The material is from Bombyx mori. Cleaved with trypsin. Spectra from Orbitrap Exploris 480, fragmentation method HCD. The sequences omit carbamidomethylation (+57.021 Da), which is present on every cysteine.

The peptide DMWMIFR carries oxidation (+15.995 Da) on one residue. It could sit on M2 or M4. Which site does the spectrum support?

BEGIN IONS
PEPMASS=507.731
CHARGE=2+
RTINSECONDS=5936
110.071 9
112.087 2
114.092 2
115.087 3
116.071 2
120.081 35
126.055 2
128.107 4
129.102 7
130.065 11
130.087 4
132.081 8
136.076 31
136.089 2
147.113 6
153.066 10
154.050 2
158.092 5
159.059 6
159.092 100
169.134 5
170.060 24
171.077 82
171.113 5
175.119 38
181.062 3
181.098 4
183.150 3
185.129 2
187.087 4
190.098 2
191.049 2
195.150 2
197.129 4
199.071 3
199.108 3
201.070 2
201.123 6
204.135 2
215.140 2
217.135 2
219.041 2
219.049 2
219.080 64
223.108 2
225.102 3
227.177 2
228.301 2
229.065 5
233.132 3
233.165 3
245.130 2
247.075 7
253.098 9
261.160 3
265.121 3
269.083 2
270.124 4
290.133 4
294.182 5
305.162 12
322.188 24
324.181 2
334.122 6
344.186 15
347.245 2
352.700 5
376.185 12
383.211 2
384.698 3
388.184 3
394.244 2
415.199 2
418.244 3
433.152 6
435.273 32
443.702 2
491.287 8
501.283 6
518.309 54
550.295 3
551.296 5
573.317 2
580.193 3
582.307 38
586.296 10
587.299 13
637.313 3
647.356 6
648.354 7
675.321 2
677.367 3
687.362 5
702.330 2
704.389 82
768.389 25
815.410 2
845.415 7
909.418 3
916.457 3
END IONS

The peptide is DMWM(+15.99)IFR, with the modification on M4. Ion evidence (b_2 at 247.075, y_4 at 582.307 and y_5 at 768.389) fits M4, not M2.

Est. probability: 98%
Assigned peaks:
y_1 +R: 175.119
y_2 +F: 322.188
y_3 +I: 435.273
y_4 +M(+15.99): 582.307
y_5 +W: 768.389
y_5^2: 384.698
b_2 +DM: 247.075
b_3 +W: 433.152
b_4 +M(+15.99): 580.193
y_1-NH3: 158.092
y_2-NH3: 305.162
y_3-NH3: 418.244
y_4-CH4SO: 518.309
y_5-CH4SO: 704.389
y_5-CH4SO^2: 352.700
y_5-NH3^2: 376.185
b_2-H2O: 229.065
a_2: 219.080
internal IF-CO: 233.165
internal IF: 261.160
internal WM(+15.99): 334.122
immonium R-NH3: 112.087
immonium F: 120.081
immonium W: 159.092